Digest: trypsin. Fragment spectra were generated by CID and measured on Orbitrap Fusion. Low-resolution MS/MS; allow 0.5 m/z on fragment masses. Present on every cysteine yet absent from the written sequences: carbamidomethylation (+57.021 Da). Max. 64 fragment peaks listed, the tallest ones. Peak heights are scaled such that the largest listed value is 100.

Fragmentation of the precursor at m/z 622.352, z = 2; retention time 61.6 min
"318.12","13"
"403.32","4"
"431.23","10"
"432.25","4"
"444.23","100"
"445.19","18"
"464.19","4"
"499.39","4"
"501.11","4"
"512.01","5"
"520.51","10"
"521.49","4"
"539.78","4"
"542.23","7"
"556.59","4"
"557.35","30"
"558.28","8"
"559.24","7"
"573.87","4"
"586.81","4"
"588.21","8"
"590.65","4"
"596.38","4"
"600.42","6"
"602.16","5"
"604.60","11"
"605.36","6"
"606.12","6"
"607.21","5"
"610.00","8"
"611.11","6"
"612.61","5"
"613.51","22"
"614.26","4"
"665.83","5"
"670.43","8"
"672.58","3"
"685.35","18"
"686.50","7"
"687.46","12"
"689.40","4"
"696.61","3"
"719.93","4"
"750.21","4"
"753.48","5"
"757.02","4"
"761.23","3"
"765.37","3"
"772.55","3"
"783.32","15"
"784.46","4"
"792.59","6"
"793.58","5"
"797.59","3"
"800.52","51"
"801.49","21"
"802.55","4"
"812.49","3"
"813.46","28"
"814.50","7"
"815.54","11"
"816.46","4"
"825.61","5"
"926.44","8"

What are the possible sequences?
GFLLQQLPGDR
Reliability: 99%
Next best: none in contention

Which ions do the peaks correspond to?
444.23 → y4
557.35 → y5
685.35 → y6
813.46 → y7
926.44 → y8
520.51 → y9(2+)
318.12 → b3
431.23 → b4
687.46 → b6
800.52 → b7
542.23 → b5-NH3
670.43 → b6-NH3
783.32 → b7-NH3
403.32 → a4
613.51 → precursor-H2O(2+)
445.19 → y4 iso1
558.28 → y5 iso1
686.50 → y6 iso1
784.46 → b7-NH3 iso1
801.49 → b7 iso1
814.50 → y7 iso1